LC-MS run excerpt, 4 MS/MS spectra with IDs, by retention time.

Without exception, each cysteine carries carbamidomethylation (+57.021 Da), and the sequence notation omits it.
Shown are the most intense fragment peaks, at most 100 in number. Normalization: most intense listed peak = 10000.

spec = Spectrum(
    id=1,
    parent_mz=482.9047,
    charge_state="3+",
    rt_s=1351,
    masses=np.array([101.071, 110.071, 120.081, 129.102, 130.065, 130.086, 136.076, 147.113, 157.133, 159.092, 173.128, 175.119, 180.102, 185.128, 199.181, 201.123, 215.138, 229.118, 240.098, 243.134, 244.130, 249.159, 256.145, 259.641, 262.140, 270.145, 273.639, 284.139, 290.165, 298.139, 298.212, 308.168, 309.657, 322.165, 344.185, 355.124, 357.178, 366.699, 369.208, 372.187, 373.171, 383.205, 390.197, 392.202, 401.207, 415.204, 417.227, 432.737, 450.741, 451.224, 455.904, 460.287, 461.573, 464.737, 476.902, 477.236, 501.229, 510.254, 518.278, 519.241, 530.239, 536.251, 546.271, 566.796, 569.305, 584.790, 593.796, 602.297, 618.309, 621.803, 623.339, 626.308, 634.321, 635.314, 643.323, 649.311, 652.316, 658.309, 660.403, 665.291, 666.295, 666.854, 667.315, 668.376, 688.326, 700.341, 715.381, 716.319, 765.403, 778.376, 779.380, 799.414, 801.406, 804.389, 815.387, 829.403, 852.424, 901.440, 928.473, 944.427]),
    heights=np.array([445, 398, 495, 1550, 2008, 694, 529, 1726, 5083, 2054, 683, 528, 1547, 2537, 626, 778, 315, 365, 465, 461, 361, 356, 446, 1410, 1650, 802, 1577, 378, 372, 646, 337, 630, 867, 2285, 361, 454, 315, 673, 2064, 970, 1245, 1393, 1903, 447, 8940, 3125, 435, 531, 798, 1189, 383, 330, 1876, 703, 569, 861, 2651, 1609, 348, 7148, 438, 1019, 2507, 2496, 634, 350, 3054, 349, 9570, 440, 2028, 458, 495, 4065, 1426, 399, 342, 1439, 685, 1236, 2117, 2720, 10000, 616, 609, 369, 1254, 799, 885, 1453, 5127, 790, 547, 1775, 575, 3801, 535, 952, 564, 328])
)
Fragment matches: y10^2+ 667.315, y5 618.309, y4 519.241, y10-CH4SO^2+ 635.314, b6 829.403, b6^2+ 415.204, y9^2+ 593.796, y4-H2O 501.229, b4 546.271, b5^2+ 322.165, immonium W 159.092, y3 390.197, precursor-CH4SO^3+ 461.573, y6 804.389, y1 147.113, y2 262.140, b4^2+ 273.639, y1-H2O 129.102, y10-H2O^2+ 658.309, b5 643.323, int(REP) 383.205, y3-NH3 373.171, y7^2+ 451.224, y3-H2O 372.187, y7 901.440, b6-CH4SO 765.403, y5^2+ 309.657, precursor-H2O^3+ 13C 477.236, int(VE-CO) 201.123, b7^2+ 464.737, y1-NH3 130.086, precursor-H2O^3+ 476.902, b7 928.473, a6 801.406, int(PW-CO) 256.145, immonium Q 101.071, int(M[+15.9949]REP) 530.239, b3 417.227, int(PW) 284.139, int(VE) 229.118, y2-H2O 244.130, y9-H2O^2+ 584.790, a4 518.278, int(VEQ) 357.178
Peptide candidates:
* IM[+15.9949]REPWVEQDK, near certain
Theoretical neutral mass: 1445.6973 Da
Matched intensity: 56%

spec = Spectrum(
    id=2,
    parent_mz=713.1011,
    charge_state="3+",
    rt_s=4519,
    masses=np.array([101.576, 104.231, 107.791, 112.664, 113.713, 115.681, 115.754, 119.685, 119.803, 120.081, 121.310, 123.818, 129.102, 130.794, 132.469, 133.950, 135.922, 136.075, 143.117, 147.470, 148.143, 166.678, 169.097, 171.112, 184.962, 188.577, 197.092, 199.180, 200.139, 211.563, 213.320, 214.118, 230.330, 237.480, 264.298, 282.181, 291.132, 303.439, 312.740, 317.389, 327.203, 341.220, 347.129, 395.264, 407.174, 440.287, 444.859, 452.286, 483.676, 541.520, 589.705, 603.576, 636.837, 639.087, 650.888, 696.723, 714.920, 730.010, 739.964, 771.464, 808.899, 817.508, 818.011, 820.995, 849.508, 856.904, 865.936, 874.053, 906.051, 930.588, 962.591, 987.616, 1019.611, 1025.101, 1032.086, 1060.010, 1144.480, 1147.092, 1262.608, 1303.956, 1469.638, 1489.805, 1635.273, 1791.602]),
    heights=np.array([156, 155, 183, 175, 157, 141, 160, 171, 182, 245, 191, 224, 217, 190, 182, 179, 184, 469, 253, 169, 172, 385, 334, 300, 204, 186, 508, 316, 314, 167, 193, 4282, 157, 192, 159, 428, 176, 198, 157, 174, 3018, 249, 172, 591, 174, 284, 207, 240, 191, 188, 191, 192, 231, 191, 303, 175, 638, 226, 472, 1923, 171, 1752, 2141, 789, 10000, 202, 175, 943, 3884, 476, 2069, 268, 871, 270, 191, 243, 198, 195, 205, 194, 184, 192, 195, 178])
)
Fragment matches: y15^2+ 849.508, b2 214.118, y16^2+ 906.051, b3 327.203, y15-CH4SO^2+ 13C 818.011, y17^2+ 962.591, y13^2+ 771.464, y15-CH4SO^2+ 817.508, y16-CH4SO^2+ 874.053, y18^2+ 1019.611, y14^2+ 820.995, y12^2+ 714.920, b2-NH3 197.092, y17-CH4SO^2+ 930.588, y11^2+ 650.888, int(IG) 171.112, b4 440.287, y18-CH4SO^2+ 987.616, int(IG-CO) 143.117, int(NLI) 341.220
Peptide candidates:
* VNLIGVIQVTLSM[+15.9949]LPLVRR, very likely
Theoretical neutral mass: 2136.2817 Da
Matched intensity: 72%

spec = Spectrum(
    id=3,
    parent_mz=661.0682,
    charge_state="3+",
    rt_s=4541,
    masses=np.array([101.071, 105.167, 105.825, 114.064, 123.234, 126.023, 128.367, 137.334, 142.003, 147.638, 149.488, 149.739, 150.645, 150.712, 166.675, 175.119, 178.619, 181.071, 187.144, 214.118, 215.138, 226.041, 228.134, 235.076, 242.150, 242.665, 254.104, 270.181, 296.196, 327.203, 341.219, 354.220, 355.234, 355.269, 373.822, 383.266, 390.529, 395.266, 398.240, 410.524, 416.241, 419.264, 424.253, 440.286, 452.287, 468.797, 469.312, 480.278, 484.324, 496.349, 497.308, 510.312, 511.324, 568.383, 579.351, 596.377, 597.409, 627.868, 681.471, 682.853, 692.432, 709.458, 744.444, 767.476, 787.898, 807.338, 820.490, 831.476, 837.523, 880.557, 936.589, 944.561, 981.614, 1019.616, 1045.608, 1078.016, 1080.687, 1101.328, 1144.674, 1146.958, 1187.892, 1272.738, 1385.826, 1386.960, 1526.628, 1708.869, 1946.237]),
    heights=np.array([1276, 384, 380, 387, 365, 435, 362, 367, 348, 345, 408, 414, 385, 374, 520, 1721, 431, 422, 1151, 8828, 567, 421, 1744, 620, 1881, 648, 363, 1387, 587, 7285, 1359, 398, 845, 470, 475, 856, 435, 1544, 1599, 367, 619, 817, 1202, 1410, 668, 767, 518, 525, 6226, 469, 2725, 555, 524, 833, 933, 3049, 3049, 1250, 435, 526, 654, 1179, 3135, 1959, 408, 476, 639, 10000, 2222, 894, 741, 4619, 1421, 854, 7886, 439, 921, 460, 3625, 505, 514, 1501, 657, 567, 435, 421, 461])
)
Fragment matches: y7 831.476, b2 214.118, y9 1045.608, b3 327.203, y4 484.324, y8 944.561, y10 1144.674, y6 744.444, b6 596.377, y5 597.409, b5 497.308, b8 837.523, y7-CH4SO 767.476, int(IQ) 242.150, int(NL) 228.134, y1 175.119, int(NLIG) 398.240, y11 1272.738, y9-CH4SO 981.614, b4 440.286, int(IGV) 270.181, int(NLI) 341.219, immonium Q 101.071, y11-H2O^2+ 627.868, b7 709.458, int(TL-CO) 187.144, b6-NH3 579.351, y8-CH4SO 880.557, int(LIGV) 383.266, b10-H2O 1019.616, a6 568.383, b9 936.589, y12 1385.826, b7-NH3 692.432, y4^2+ 242.665, b8-NH3 820.490, int(SM[+15.9949]) 235.076, y7^2+ 416.241, int(TL) 215.138, b5-NH3 480.278, a5 469.312, a7 681.471
Peptide candidates:
* VNLIGVIQVTLSM[+15.9949]LPLVR, near certain
Theoretical neutral mass: 1980.1806 Da
Matched intensity: 80%

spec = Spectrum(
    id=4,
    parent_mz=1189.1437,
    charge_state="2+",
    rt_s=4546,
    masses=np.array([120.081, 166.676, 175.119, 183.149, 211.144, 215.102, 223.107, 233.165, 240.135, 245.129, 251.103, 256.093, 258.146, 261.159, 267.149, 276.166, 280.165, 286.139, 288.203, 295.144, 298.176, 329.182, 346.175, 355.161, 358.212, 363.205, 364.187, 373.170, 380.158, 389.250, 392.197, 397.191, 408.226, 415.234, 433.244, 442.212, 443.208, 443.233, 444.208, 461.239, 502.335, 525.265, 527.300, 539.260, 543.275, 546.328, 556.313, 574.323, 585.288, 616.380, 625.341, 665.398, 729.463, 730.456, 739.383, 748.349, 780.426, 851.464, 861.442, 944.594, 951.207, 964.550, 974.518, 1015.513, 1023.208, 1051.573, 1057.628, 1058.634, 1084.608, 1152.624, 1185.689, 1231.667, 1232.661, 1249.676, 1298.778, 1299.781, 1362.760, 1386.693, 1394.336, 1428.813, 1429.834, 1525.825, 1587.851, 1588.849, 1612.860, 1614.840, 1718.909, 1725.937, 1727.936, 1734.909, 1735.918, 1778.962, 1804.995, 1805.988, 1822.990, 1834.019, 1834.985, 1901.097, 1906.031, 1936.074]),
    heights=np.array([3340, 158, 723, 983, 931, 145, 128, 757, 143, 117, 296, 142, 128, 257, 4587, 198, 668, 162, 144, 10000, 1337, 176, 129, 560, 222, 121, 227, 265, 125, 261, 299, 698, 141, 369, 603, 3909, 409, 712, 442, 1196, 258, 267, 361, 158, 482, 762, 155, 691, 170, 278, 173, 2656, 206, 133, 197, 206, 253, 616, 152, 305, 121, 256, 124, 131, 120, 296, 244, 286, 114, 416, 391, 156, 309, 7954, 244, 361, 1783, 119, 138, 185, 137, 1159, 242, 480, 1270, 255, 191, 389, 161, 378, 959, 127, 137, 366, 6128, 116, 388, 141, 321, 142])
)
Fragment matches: b2 295.144, y11 1249.676, y16 1822.990, a2 267.149, b3 442.212, immonium F 120.081, y5 665.398, y12 1362.760, int(PLS) 298.176, y14 1612.860, int(PLSY) 461.239, y13 1525.825, int(IP-CO) 183.149, int(IP) 211.144, int(FI-CO) 233.165, y1 175.119, int(PLSYL) 574.323, int(PLS-H2O) 280.165, y7 851.464, y10 1152.624, y15 1725.937, y11-NH3 1232.661, y9 1051.573, int(SY) 251.103, y3 389.250, y4 502.335, int(FI) 261.159, y8 964.550, y6 780.426, int(LSY) 364.187, int(FIP) 358.212, y2 276.166, y11^2+ 625.341, int(PTSLAD) 585.288, int(PTS) 286.139, y11-H2O 1231.667, y17 1936.074, int(FFI) 408.226, y16-H2O 1804.995, int(LSY-H2O) 346.175, int(SY-CO) 223.107
Peptide candidates:
* FFFIPLSYLPTSLADYILTR, near certain
Theoretical neutral mass: 2376.2770 Da
Matched intensity: 77%

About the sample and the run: Source organism: Homo sapiens. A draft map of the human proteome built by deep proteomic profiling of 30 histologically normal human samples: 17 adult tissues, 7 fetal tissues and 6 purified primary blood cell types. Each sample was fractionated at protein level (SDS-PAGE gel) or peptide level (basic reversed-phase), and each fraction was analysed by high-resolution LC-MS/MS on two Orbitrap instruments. Sample details: clinical group: histologically normal; time: adult; material: liver; extract: SDS-PAGE gel protein fractionation; method: gel fractionation, LTQ Orbitrap Velos; fraction: 08. Digested with trypsin. The peptide ions were fragmented by HCD.